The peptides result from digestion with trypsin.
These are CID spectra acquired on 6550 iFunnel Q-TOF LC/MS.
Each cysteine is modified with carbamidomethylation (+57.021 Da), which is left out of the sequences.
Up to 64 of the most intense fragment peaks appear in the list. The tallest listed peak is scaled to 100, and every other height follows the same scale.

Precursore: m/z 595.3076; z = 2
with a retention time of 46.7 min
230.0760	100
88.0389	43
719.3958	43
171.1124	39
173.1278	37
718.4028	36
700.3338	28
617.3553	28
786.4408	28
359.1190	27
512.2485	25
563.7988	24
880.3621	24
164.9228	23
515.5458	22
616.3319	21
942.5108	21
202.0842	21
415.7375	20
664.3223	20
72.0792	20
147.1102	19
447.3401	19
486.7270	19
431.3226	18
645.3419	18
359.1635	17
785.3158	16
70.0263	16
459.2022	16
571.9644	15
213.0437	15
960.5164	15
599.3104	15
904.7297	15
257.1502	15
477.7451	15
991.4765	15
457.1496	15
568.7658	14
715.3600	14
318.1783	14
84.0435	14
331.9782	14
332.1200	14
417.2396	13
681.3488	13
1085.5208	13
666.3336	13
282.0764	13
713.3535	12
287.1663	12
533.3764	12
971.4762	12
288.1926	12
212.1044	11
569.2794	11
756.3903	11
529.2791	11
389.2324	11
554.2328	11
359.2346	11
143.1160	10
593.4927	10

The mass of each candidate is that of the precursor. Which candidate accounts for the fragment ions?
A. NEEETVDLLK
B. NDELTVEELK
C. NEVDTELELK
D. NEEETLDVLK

Option: B; peptide: NDELTVEELK.

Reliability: probable
Ions assigned: 147.1102 y1, 389.2324 y3, 617.3553 y5, 718.4028 y6, 960.5164 y8, 230.0760 b2, 359.1190 b3, 942.5108 y8-H2O, 529.2791 y9-H2O++, 202.0842 a2, 72.0792 immonium V, 84.0435 immonium E-H2O, 88.0389 immonium D